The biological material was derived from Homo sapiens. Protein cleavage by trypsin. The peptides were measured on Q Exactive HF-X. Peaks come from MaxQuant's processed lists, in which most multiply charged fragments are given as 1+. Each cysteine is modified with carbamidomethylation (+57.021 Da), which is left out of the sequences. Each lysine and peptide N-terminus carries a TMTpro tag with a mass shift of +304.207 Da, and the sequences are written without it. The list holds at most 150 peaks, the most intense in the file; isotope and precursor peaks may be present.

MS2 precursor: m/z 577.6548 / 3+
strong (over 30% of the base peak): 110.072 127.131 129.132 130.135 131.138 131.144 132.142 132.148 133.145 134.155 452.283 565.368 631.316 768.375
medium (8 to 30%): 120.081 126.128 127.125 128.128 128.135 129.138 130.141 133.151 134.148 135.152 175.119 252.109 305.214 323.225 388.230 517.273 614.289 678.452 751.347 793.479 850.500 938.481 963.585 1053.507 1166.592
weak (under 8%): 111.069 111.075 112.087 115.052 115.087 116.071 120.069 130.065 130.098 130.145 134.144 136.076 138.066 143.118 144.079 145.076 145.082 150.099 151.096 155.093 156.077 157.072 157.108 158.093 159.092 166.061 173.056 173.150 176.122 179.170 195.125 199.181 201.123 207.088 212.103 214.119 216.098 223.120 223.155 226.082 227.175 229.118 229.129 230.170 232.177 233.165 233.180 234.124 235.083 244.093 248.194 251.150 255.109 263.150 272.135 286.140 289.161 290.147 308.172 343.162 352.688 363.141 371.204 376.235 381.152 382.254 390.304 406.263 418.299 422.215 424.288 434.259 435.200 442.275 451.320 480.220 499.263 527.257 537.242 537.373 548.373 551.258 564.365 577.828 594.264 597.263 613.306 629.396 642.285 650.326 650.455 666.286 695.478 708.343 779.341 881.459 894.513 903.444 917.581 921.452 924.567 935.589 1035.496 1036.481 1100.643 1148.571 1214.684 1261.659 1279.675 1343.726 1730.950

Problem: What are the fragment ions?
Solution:
  110.072 imm(H)
  768.375 y6
  631.316 y5
  565.368 b2
  127.131 tag reporter
  452.283 b1
  132.142 tag reporter
  131.138 tag reporter
  132.148 tag reporter
  130.135 tag reporter
  134.155 tag reporter
  131.144 tag reporter
  129.132 tag reporter
  133.145 tag reporter
  134.148 tag reporter
  128.128 tag reporter
  850.500 b5
  129.138 tag reporter
  128.135 tag reporter
  130.141 tag reporter
  135.152 tag reporter
  133.151 tag reporter
  938.481 y8
  126.128 tag reporter
  127.125 tag reporter
  793.479 b4
  175.119 y1
  517.273 y4
  1053.507 y9
  388.230 y3
  120.081 imm(F)
  614.289 y5-17
  963.585 b6
  1166.592 y10
  678.452 b3
  751.347 y6-17
  305.214 whole tag
  252.109 int. HN
  272.135 y2-17
  1279.675 y11
  935.589 a6
  289.161 y2
  424.288 a1
  244.093 int. NE
  537.373 a2
  881.459 y7
  158.093 y1-17
  112.087 imm(R-17)
  381.152 int. HNE
  229.118 int. LD
  111.075 imm(H) M+1
  921.452 y8-17
  1730.950 precursor
  1100.643 b7
  308.172 int. GLH
  1036.481 y9-17
  499.263 y4-18
  1343.726 b9
  363.141 int. HNE-18
  1214.684 b8
  343.162 int. NEV
  251.150 int. LH
  371.204 y3-17
  286.140 int. LDG
  480.220 int. HNEV
  227.175 int. LL
  527.257 y9^2+
  199.181 int. LL-28
  650.455 a3
  201.123 int. LD-28
  223.155 int. LH-28
  1261.659 y11-18
  422.215 int. GLHN
  1035.496 y9-18
  216.098 int. NE-28
  214.119 int. VN
  173.056 int. DG
  176.122 y1 M+1
  613.306 y5-18
  157.108 y1-18
  134.144 tag reporter
  130.145 tag reporter
  226.082 int. NE-18

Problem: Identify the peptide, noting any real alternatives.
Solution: FLLDGLHNEVNR
How sure: 99%

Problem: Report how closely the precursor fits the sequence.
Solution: The calculated m/z equals 577.6551; accordingly, the error equals -0.6 ppm.